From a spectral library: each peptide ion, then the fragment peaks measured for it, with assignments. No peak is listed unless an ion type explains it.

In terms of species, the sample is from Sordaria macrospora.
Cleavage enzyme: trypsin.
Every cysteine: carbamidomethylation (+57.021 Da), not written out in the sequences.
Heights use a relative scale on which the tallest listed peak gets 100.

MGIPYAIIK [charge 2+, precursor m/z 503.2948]
70.0648	6	imm P
86.0969	100	imm L/I
104.0531	19	imm M
129.1025	4	y1-H2O
130.0871	2	y1-NH3
147.1132	5	y1
161.0743	4	a2
185.1293	2	internal AI
189.0694	34	b2
233.1288	4	internal PY-CO
260.1976	6	y2
261.1235	7	internal PY
274.1581	4	a3
302.1528	10	b3
332.1606	34	internal PYA
352.7207	6	y6(2+)
373.2800	5	y3
444.3178	6	y4
445.2451	29	internal IPYA
558.3282	8	internal PYAII
607.3815	5	y5
704.4357	62	y6
817.5104	2	y7
874.5411	8	y8
Confidence: 99%

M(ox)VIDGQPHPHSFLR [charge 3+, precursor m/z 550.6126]
175.1188	8	y1
183.1128	2	b2-CH4SO
186.0876	3	internal GQ
201.1234	2	internal ID-CO
207.1241	11	internal PH-CO
219.1164	52	a2
229.1171	4	internal ID
235.1191	22	internal PH
247.1113	12	b2
286.1394	1	internal IDG
288.2039	1	y2
296.1962	3	b3-CH4SO
301.1151	3	internal DGQ
360.1953	6	b3
414.1973	2	internal IDGQ
420.1990	2	internal GQPH
438.2331	1	y7-H2O(2+)
447.2409	1	y7(2+)
522.3035	7	y4
529.2765	2	parent-CH4SO(3+)
596.3036	3	b6-CH4SO
637.3113	3	y11-NH3(2+)
659.3629	16	y5
738.4058	2	y6-H2O
739.3860	2	y6-NH3
756.4176	100	y6
893.4788	8	y7
990.5283	61	y8
1175.6019	15	y10
1290.6323	22	y11
1385.7030	4	y12-H2O
1403.7206	23	y12
Confidence: 99%

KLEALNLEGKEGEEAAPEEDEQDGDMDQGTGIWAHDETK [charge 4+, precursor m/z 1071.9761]
314.1693	2	internal LEA
356.1457	2	internal PEE
359.1924	3	y3-H2O
371.2276	4	b3
377.2027	4	y3
442.2646	5	b4
443.7052	2	y7(2+)
471.1715	8	internal PEED
492.2290	10	y4
555.3502	12	b5
600.2134	4	internal PEEDE
629.2888	20	y5
652.3673	4	b6-NH3
669.3939	5	b6
700.3261	21	y6
765.4447	3	b7-NH3
782.4766	8	b7
868.3687	3	y23(3+)
886.4048	33	y7
894.4937	2	b8-NH3
911.5190	18	b8
968.5531	3	b9
999.4797	4	y8
1056.5178	19	y9
1066.9377	2	y19(2+)
1077.0015	3	b20(2+)
1077.5106	5	b20(2+) isotope
1096.6260	4	b10
1125.4547	3	y31(3+)
1157.5491	10	y10
1196.5535	2	y11-H2O
1197.5459	2	y11-NH3
1214.5828	28	y11
1225.6740	5	b11
1282.7031	2	b12
1292.9987	2	y23-H2O(2+)
1325.6116	19	y12-NH3
1337.5250	2	y24(2+)
1342.6198	17	y12
1457.6667	6	y13
1540.7798	7	b14
1588.7150	16	y14
1593.8032	3	b15-H2O
1611.8209	9	b15
1664.8348	9	b16-H2O
1682.8601	64	b16
1760.7452	18	y16
1875.7688	4	y17
1908.9469	3	b18
2037.9926	3	b19
2376.9390	6	y21
2410.1025	2	b22
2505.9917	3	y22
2586.0405	12	y23-NH3
2603.0134	100	y23
2697.1682	10	b25
2745.1089	8	y25
2943.2197	10	b27
Confidence: 99%

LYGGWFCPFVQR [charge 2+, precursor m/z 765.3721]
120.0798	1	imm F
136.0755	41	imm Y
159.0916	17	imm W
175.1183	8	y1
216.1122	3	internal GW-CO
221.0911	2	internal YG
244.1071	4	internal GW
245.1273	1	internal PF
249.1592	52	a2
277.1553	12	b2
278.1122	5	internal YGG
286.1503	1	y2-NH3
301.1287	12	internal GGW
303.1775	9	y2
308.1041	2	internal FC
334.1793	5	b3
402.2443	4	y3
405.1590	1	internal FCP
448.1970	4	internal GGWF
464.1910	4	internal YGGW
494.1816	1	internal WFC
549.2819	9	a5
577.2751	4	b5
629.3364	4	y5-NH3
646.3671	60	y5
789.3633	5	y6-NH3
806.3972	58	y6
884.3627	1	b7
953.4598	86	y7
1139.5388	19	y8
1196.5645	19	y9
1236.5460	1	y10-NH3
1253.5857	100	y10
1416.6279	5	y11
Confidence: 99%